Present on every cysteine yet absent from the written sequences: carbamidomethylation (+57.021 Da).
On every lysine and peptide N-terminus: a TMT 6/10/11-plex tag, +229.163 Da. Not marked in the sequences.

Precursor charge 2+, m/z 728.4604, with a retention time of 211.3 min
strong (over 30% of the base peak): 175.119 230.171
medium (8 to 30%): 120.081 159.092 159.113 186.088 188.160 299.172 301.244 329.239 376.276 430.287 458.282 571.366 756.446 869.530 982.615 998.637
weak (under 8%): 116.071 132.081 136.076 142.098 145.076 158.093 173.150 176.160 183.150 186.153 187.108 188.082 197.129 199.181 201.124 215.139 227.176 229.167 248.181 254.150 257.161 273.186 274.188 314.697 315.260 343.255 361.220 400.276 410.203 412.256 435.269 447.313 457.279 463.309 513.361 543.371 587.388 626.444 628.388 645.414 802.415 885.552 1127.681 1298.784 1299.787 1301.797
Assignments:
* 158.093 = y1-NH3
* 159.113 = int. SV-CO
* 175.119 = y1
* 186.088 = int. GQ
* 187.108 = int. SV
* 199.181 = int. IL-CO
* 201.124 = int. LS
* 227.176 = int. IL
* 230.171 = intact tag
* 257.161 = y2-NH3
* 274.188 = y2
* 299.172 = int. IGQ
* 301.244 = a1
* 329.239 = b1
* 361.220 = y3
* 412.256 = int. IGQI
* 430.287 = a2
* 457.279 = y4-NH3
* 458.282 = b2
* 543.371 = a3
* 571.366 = b3
* 587.388 = y5
* 628.388 = b4
* 756.446 = b5
* 869.530 = b6
* 885.552 = y8
* 982.615 = b7
* 998.637 = y9
* 1127.681 = y10
Call: VEIGQILLSVR
Reliability: high
Also possible: n/a
PTMs: only the fixed ones; Monoisotopic mass: 1454.9024 Da; Precursor mass error: +2.7 ppm; Matched intensity: 67%; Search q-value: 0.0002; Stretches of unproven order: none

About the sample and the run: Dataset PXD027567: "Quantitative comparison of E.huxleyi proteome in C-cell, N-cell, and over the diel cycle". The biological source of the sample is Emiliania huxleyi. The digestion used trypsin. MS2 spectra: HCD, acquired on Q Exactive HF.